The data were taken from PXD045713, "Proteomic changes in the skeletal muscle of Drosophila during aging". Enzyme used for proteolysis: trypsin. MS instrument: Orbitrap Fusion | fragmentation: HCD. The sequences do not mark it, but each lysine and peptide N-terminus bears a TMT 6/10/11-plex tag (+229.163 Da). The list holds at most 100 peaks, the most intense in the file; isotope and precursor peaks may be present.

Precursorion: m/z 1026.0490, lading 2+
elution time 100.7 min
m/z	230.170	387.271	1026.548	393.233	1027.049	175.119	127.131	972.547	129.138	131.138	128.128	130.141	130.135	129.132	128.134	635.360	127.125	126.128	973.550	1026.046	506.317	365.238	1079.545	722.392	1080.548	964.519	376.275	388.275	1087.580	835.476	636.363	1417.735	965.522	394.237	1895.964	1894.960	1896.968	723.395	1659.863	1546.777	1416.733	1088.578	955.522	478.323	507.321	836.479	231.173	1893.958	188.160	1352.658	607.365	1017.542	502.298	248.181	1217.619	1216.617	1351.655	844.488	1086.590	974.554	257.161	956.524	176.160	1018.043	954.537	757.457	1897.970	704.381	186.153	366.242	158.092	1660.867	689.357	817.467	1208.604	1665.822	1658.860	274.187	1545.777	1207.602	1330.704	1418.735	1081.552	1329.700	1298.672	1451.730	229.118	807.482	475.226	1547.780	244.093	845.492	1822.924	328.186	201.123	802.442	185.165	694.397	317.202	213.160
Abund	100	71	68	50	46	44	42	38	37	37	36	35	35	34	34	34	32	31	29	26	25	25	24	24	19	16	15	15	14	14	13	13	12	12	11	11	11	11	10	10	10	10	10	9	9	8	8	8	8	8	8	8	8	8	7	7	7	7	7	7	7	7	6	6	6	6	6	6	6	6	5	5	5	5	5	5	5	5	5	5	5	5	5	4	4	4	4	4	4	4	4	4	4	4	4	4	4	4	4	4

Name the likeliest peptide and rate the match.
YLESLEDQSGVVDLVR
Est. probability: 99%

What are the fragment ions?
y1 = 175.119 | y2 = 274.187 | y3 = 387.271 | y4 = 502.298 | y7 = 757.457 | y8 = 844.488 | y9 = 972.547 | y10 = 1087.580 | y11 = 1216.617 | y12 = 1329.700 | y13 = 1416.733 | y14 = 1545.777 | y15 = 1658.860 | b1 = 393.233 | b2 = 506.317 | b3 = 635.360 | b4 = 722.392 | b5 = 835.476 | b6 = 964.519 | b7 = 1079.545 | b8 = 1207.602 | b10 = 1351.655 | y1-NH3 = 158.092 | y2-NH3 = 257.161 | y9-H2O = 954.537 | y9-NH3 = 955.522 | b4-H2O = 704.381 | b5-H2O = 817.467 | a1 = 365.238 | a2 = 478.323 | a3 = 607.365 | a4 = 694.397 | a5 = 807.482 | p-NH3²⁺ = 1017.542 | p²⁺ = 1026.046 | internal-LV-CO = 185.165 | internal-SL = 201.123 | internal-LV = 213.160 | internal-DL = 229.118 | internal-DQ = 244.093 | internal-VDL = 328.186 | tag ion = 230.170 | tag reporter = 126.128 | tag reporter = 127.125 | tag reporter = 127.131 | tag reporter = 128.128 | tag reporter = 128.134 | tag reporter = 129.132 | tag reporter = 129.138 | tag reporter = 130.135 | tag reporter = 130.141 | tag reporter = 131.138 | tag ion 13C = 231.173 | a1 13C = 366.242 | y3 13C = 388.275 | b1 13C = 394.237 | b2 13C = 507.321 | b3 13C = 636.363 | b4 13C = 723.395 | b5 13C = 836.479 | y8 13C = 845.492 | y9-NH3 13C = 956.524 | b6 13C = 965.522 | y9 13C = 973.550 | y9 13C2 = 974.554 | p-NH3²⁺ 13C = 1018.043 | b7 13C = 1080.548 | b7 13C2 = 1081.552 | y10 13C = 1088.578 | b8 13C = 1208.604 | y11 13C = 1217.619 | y12 13C = 1330.704 | b10 13C = 1352.658 | y13 13C = 1417.735 | y13 13C2 = 1418.735 | y15 13C = 1659.863 | y15 13C2 = 1660.867

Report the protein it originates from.
Pre-mRNA-processing factor 39 (Prp39, Q7KRW8), residues 748 to 763 (not unique: other genes encoding it, 1).

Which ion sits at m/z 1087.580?
m/z 1087.580 represents y10, namely the last 10 residues (DQSGVVDLVR), charge 1+.